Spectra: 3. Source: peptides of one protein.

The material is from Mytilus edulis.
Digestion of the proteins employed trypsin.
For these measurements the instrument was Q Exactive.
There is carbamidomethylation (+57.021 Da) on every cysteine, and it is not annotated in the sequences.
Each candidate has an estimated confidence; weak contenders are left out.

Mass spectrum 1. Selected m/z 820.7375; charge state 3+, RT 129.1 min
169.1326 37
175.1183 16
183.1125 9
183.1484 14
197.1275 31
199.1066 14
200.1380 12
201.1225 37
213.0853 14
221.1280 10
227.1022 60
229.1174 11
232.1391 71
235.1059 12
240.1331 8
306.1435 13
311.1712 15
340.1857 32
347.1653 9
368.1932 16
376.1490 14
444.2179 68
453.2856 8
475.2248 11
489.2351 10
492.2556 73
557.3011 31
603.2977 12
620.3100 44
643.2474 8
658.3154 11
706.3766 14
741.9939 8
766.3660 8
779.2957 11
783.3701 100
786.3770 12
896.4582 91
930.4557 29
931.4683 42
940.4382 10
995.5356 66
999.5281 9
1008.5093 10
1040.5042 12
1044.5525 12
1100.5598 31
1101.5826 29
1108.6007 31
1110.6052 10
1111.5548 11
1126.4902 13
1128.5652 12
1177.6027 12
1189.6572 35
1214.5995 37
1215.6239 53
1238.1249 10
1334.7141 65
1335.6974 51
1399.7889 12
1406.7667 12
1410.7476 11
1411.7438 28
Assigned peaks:
| m/z | ion |
|---|---|
| 175.1183 | y1 |
| 232.1391 | y2 |
| 492.2556 | y4 |
| 620.3100 | y5 |
| 783.3701 | y6 |
| 896.4582 | y7 |
| 995.5356 | y8 |
| 1108.6007 | y9 |
| 1334.7141 | y11 |
| 779.2957 | b7 |
| 1126.4902 | b10 |
| 475.2248 | y4-NH3 |
| 603.2977 | y5-NH3 |
| 766.3660 | y6-NH3 |
| 221.1280 | a2 |
| 340.1857 | internal PEI |
| 376.1490 | internal PDY |
| 489.2351 | internal PDYI |
Candidates:
1) TFCGTPDYIAPEIVLYQPYGR: 99%

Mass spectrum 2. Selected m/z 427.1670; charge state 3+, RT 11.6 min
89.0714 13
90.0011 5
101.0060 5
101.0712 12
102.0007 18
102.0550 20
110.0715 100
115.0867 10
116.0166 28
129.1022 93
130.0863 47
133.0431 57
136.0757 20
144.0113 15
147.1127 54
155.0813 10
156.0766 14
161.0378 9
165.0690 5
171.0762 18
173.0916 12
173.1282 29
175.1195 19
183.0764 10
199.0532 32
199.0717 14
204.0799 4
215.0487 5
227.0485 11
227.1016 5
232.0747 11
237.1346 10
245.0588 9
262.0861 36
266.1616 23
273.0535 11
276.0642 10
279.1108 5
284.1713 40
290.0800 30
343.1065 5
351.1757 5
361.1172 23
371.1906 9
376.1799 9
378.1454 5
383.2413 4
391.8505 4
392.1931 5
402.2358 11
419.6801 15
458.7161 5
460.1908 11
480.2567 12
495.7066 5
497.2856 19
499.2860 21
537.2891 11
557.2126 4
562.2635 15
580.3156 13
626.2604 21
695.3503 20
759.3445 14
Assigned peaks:
| m/z | ion |
|---|---|
| 147.1127 | y1 |
| 284.1713 | y2 |
| 383.2413 | y3 |
| 497.2856 | y4 |
| 759.3445 | y6 |
| 460.1908 | y7++ |
| 495.7066 | y8++ |
| 290.0800 | b2 |
| 361.1172 | b3 |
| 129.1022 | y1-H2O |
| 130.0863 | y1-NH3 |
| 266.1616 | y2-H2O |
| 480.2567 | y4-NH3 |
| 580.3156 | y5-CH4SO |
| 695.3503 | y6-CH4SO |
| 343.1065 | b3-H2O |
| 133.0431 | a1 |
| 262.0861 | a2 |
| 351.1757 | internal NVH |
| 102.0550 | Imm-E |
| 110.0715 | Imm-H |
Candidates:
1) CEACDM(ox)NVHK: 99%

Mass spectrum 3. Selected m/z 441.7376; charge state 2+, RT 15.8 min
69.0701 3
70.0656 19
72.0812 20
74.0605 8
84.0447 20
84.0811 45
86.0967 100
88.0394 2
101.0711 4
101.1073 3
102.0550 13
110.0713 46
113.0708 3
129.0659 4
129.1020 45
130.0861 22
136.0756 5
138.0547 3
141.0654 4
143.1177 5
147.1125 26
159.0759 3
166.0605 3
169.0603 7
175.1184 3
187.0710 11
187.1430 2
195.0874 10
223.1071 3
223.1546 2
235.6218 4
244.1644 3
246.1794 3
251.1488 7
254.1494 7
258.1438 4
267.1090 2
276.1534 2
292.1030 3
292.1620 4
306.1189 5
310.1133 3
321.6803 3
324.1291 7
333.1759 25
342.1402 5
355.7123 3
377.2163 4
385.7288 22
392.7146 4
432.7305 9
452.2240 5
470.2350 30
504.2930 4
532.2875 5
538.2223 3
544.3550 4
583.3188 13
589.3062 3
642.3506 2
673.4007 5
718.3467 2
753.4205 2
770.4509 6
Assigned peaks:
| m/z | ion |
|---|---|
| 147.1125 | y1 |
| 276.1534 | y2 |
| 333.1759 | y3 |
| 470.2350 | y4 |
| 235.6218 | y4++ |
| 583.3188 | y5 |
| 292.1620 | y5++ |
| 753.4205 | y7 |
| 377.2163 | y7++ |
| 187.0710 | b2 |
| 129.1020 | y1-H2O |
| 130.0861 | y1-NH3 |
| 258.1438 | y2-H2O |
| 452.2240 | y4-H2O |
| 169.0603 | b2-H2O |
| 532.2875 | b5-H2O |
| 589.3062 | b6-H2O |
| 718.3467 | b7-H2O |
| 102.0550 | a1 |
| 159.0759 | a2 |
| 432.7305 | precursor-H2O++ |
| 195.0874 | internal HG |
| 223.1546 | internal IH-CO |
| 251.1488 | internal IH |
| 306.1189 | internal HGE-H2O |
| 324.1291 | internal HGE |
| 84.0447 | Imm-E-H2O |
| 84.0811 | Imm-K-NH3 |
| 86.0967 | Imm-L/I |
| 101.1073 | Imm-K |
| 110.0713 | Imm-H |
Candidates:
1) EGIIHGEK: 99%

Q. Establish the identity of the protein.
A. protein kinase C (MEDL_52738, A0A8S3U3G8).

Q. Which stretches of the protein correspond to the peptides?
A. CEACDMNVHK (47-56), EGIIHGEK (433-440), TFCGTPDYIAPEIVLYQPYGR (444-464).

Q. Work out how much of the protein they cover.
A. Of 607 residues, they cover 39 (6%).